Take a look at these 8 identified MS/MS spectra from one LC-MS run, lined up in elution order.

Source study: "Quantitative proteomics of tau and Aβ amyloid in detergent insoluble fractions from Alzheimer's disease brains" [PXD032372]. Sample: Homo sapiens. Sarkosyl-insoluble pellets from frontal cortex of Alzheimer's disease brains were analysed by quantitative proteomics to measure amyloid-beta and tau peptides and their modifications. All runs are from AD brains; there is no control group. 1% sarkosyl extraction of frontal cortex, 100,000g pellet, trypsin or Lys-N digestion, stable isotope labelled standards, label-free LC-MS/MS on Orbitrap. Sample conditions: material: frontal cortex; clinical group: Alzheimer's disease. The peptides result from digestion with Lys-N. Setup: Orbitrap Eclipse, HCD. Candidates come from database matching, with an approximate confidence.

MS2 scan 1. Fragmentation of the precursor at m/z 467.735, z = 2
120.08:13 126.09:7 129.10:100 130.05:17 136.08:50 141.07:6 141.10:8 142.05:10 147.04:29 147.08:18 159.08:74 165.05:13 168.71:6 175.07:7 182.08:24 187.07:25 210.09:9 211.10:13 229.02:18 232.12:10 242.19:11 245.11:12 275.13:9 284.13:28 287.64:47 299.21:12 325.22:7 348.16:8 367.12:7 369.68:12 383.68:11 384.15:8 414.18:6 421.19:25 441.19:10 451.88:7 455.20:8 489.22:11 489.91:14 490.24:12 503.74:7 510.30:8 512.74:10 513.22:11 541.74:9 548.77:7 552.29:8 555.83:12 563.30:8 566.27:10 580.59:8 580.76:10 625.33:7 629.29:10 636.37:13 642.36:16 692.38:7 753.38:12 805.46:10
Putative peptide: KLGPNDQY (fairly high)
PTMs: none
Monoisotopic mass: 933.4556 Da
Explained intensity: 14%
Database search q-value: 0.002
Annotated peaks: 182.08 = y1; 242.19 = b2; 299.21 = b3; 510.30 = b5; 625.33 = b6; 753.38 = b7; 136.08 = immonium Y

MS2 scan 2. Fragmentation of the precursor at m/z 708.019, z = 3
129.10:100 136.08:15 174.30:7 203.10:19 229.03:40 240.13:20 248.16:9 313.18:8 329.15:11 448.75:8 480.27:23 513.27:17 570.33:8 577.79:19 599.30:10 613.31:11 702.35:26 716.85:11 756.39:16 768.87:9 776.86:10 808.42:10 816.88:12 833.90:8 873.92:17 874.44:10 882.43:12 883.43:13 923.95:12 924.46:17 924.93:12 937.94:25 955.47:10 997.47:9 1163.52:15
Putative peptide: KEQAIGEYEDLRAENQKT (fairly high)
PTMs: none
Monoisotopic mass: 2121.0338 Da
Explained intensity: 44%
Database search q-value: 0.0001
Annotated peaks: 248.16 = y2; 480.27 = y8^2; 776.86 = y13^2; 997.47 = y17^2; 570.33 = b5; 756.39 = b7; 1163.52 = b10; 716.85 = b12^2; 816.88 = b14^2; 873.92 = b15^2; 937.94 = b16^2; 923.95 = y16-18^2; 240.13 = b2-18; 702.35 = parent-17^3; 329.15 = internal EQA; 136.08 = immonium Y; 924.46 = y16-18^2 iso1

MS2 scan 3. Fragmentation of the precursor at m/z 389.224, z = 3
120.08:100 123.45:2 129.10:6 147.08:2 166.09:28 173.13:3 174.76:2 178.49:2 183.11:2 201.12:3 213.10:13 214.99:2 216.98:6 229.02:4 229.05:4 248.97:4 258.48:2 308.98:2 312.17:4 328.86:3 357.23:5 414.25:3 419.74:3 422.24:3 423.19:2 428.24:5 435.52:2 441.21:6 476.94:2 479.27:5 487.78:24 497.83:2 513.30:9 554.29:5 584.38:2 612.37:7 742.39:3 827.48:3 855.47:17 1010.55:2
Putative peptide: KVLGDVIEVHG (fairly high)
PTMs: none
Monoisotopic mass: 1164.6503 Da
Explained intensity: 16%
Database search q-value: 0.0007
Annotated peaks: 213.10 = y2; 312.17 = y3; 441.21 = y4; 554.29 = y5; 513.30 = b5; 612.37 = b6; 423.19 = y4-18; 584.38 = a6

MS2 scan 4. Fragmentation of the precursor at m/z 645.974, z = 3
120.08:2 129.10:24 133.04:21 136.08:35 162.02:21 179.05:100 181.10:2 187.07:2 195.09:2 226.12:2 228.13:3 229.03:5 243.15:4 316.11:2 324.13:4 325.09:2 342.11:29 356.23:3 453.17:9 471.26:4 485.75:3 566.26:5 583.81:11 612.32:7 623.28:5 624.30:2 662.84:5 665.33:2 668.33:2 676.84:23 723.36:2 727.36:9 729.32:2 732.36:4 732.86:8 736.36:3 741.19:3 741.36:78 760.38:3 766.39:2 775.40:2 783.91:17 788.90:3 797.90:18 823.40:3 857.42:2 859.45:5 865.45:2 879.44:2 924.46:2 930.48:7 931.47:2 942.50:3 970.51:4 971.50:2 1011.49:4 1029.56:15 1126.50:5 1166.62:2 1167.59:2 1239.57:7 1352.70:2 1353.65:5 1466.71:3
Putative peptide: KNLDSTTVAVHGEEIYC(cam) (high)
PTMs: carbamidomethylation on C17
Monoisotopic mass: 1934.9044 Da
Explained intensity: 71%
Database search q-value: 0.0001
Annotated peaks: 179.05 = y1; 342.11 = y2; 243.15 = b2; 356.23 = b3; 471.26 = b4; 760.38 = b7; 859.45 = b8; 930.48 = b9; 1029.56 = b10; 1166.62 = b11; 583.81 = b11^2; 612.32 = b12^2; 1352.70 = b13; 676.84 = b13^2; 741.36 = b14^2; 797.90 = b15^2; 879.44 = b16^2; 226.12 = b2-17; 668.33 = b13-17^2; 732.36 = b14-18^2; 732.86 = b14-17^2; 788.90 = b15-18^2; 187.07 = internal GE; 195.09 = internal HG; 228.13 = internal NL; 316.11 = internal GEE; 324.13 = internal HGE; 453.17 = internal HGEE; 133.04 = immonium C(cam); 136.08 = immonium Y

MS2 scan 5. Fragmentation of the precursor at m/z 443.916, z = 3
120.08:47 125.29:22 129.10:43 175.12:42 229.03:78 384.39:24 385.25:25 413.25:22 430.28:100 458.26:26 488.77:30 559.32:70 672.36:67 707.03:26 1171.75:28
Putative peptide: KESIVDVEGVVR (fairly high)
PTMs: none
Monoisotopic mass: 1328.7300 Da
Explained intensity: 50%
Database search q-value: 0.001
Annotated peaks: 175.12 = y1; 430.28 = y4; 559.32 = y5; 458.26 = b4; 672.36 = b6; 413.25 = y4-17

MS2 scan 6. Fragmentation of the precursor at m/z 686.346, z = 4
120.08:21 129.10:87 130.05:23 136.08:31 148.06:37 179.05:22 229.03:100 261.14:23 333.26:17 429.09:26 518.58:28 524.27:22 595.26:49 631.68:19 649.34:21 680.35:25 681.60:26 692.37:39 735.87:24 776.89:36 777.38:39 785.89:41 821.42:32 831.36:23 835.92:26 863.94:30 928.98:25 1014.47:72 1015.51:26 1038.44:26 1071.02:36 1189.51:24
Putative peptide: KTGTVKSVHC(cam)QAGDTVGEGDLLVELE (fairly high)
PTMs: carbamidomethylation on C10
Monoisotopic mass: 2741.3542 Da
Explained intensity: 35%
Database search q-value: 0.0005
Annotated peaks: 148.06 = y1; 261.14 = y2; 649.34 = b12^2; 785.89 = b15^2; 524.27 = b15^3; 863.94 = b17^2; 1014.47 = b20^2; 1071.02 = b21^2; 130.05 = y1-18; 776.89 = b15-18^2; 777.38 = b15-17^2

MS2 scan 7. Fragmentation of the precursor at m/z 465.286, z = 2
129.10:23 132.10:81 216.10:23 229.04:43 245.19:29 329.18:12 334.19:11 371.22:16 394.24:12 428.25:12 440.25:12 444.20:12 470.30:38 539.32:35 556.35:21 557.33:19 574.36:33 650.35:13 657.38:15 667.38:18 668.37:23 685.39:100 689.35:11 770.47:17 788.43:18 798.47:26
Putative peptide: KIEVSQLL (high)
PTMs: none
Monoisotopic mass: 928.5593 Da
Explained intensity: 64%
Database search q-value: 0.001
Annotated peaks: 132.10 = y1; 245.19 = y2; 371.22 = b3; 470.30 = b4; 557.33 = b5; 685.39 = b6; 798.47 = b7; 539.32 = b5-18; 667.38 = b6-18; 668.37 = b6-17; 334.19 = b6-18^2; 216.10 = internal SQ; 329.18 = internal SQL

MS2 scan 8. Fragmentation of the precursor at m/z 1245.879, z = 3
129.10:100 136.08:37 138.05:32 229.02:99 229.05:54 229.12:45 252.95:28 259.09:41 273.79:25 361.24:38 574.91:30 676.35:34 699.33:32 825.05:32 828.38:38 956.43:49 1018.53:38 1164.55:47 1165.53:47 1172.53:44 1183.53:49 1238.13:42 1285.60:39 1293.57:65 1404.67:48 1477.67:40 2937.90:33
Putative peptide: (ac)-ADIDNKEQSELDQDLDDVEEVEEEETGEETKL (fairly high)
PTMs: acetylation on the N-terminus
Monoisotopic mass: 3734.6178 Da
Explained intensity: 28%
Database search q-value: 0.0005
Annotated peaks: 361.24 = y3; 676.35 = y6; 1164.55 = y10; 1293.57 = y11; 699.33 = b6; 828.38 = b7; 956.43 = b8; 1285.60 = b11